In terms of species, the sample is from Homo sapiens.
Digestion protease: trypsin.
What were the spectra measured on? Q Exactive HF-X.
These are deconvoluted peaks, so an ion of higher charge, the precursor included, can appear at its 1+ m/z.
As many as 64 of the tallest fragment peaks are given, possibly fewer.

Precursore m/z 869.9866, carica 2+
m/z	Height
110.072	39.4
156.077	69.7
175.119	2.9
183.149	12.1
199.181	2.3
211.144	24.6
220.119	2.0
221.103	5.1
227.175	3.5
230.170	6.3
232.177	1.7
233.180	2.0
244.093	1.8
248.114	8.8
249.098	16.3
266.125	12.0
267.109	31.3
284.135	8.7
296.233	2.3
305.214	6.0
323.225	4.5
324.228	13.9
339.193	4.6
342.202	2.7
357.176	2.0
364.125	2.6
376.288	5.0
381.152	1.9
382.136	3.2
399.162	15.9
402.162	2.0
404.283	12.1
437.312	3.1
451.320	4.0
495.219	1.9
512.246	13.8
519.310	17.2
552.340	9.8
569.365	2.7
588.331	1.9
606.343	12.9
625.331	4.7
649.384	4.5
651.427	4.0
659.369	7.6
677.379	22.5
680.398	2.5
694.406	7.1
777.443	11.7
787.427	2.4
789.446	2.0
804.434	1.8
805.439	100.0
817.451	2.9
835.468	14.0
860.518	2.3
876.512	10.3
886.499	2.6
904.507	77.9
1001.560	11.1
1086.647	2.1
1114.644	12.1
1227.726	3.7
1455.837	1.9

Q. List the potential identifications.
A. (tmtpro)-VDSAQVPLILDQH
How sure: confident

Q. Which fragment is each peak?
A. 156.077 y1+; 284.135 y2+; 399.162 y3+; 512.246 y4+; 625.331 y5+; 835.468 y7+; 404.283 b1+; 519.310 b2+; 606.343 b3+; 677.379 b4+; 805.439 b5+; 904.507 b6+; 1001.560 b7+; 1114.644 b8+; 1227.726 b9+; 1455.837 b11+; 266.125 y2-H2O+; 267.109 y2-NH3+; 381.152 y3-H2O+; 382.136 y3-NH3+; 495.219 y4-NH3+; 817.451 y7-H2O+; 588.331 b3-H2O+; 659.369 b4-H2O+; 787.427 b5-H2O+; 886.499 b6-H2O+; 376.288 a1+; 649.384 a4+; 777.443 a5+; 876.512 a6+; 1086.647 a8+; 183.149 int(PL-CO); 199.181 int(LI-CO); 211.144 int(PL); 227.175 int(LI); 244.093 int(DQ); 324.228 int(PLI); 342.202 int(ILD); 357.176 int(LDQ); 402.162 int(DSAQ); 437.312 int(PLIL); 552.340 int(PLILD); 680.398 int(PLILDQ); 110.072 immonium H; 305.214 cleaved tag

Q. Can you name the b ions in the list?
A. b1, b2, b3, b4, b5, b6, b7, b8, b9 and b11.

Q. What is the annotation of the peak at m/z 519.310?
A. The ion b2+ accounts for m/z 519.310: the first 2 residues (VD), charge 1+.

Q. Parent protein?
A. Alpha-sarcoglycan (SGCA, Q16586), residues 375 to 387.

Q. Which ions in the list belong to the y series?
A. y1, y2, y3, y4, y5 and y7.